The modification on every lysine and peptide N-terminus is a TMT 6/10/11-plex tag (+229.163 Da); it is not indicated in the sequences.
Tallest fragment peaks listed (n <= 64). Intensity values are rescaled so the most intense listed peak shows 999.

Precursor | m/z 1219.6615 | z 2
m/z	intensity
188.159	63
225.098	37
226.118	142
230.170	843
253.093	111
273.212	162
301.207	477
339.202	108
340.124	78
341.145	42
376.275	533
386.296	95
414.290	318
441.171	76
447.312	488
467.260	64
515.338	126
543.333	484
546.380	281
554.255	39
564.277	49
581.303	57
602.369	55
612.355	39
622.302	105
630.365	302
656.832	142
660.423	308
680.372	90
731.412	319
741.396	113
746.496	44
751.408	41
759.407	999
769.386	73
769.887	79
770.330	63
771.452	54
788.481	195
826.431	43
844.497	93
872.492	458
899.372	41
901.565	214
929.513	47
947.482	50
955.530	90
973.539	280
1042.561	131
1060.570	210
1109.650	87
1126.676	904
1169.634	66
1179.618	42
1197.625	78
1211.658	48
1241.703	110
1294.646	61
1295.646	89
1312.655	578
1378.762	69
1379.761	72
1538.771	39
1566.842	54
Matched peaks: 225.098 -> int(SH); 226.118 -> int(PQ); 230.170 -> cleaved tag; 253.093 -> int(HD); 273.212 -> a1; 301.207 -> b1; 339.202 -> int(PQL); 340.124 -> int(SHD); 341.145 -> int(DPQ); 376.275 -> y1; 386.296 -> a2; 414.290 -> b2; 441.171 -> int(TSHD); 447.312 -> y2; 467.260 -> int(PQLQ); 515.338 -> a3; 543.333 -> b3; 546.380 -> y3; 581.303 -> int(PQLQN); 602.369 -> a4; 612.355 -> b4-H2O; 630.365 -> b4; 656.832 -> b10^2; 660.423 -> y4; 680.372 -> int(PQLQNV); 731.412 -> a5; 741.396 -> b5-H2O; 759.407 -> b5; 769.386 -> b12^2; 769.887 -> b12^2 isotope; 771.452 -> y5-NH3; 788.481 -> y5; 844.497 -> a6; 872.492 -> b6; 901.565 -> y6; 955.530 -> b7-H2O; 973.539 -> b7; 1042.561 -> b8-H2O; 1060.570 -> b8; 1109.650 -> y8-NH3; 1126.676 -> y8; 1169.634 -> a9; 1179.618 -> b9-H2O; 1197.625 -> b9; 1241.703 -> y9; 1294.646 -> b10-H2O; 1295.646 -> b10-H2O isotope; 1312.655 -> b10; 1378.762 -> y10; 1379.761 -> y10 isotope; 1566.842 -> y12
Ranked matches:
- ALESEITSHDPQLQNVAK: high, 90%
Modified residues: only the fixed ones; Chemical formula: C100[13C]8H178N26[15N]2O35; Precursor mass error: -5.5 ppm; Matched intensity: 94%; Backbone bonds with an ion: 16 of 17; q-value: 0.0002; Source protein: Spectrin beta chain (beta-Spec, Q00963); Protein positions: 679-696; Precursor neutral mass: 2437.308 Da; Residues whose order the peaks leave open: P11-Q12

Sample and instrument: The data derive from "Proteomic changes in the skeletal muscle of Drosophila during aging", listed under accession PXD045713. The material is from Drosophila melanogaster. Recorded for this sample: run type: fraction series; strain: w1118; material: thorax (skeletal muscle), male; mixed conditions: age 1 week and 8 weeks; fraction: 8. The protease here was trypsin. The measurements used Orbitrap Fusion as the mass spectrometer and HCD for fragmentation.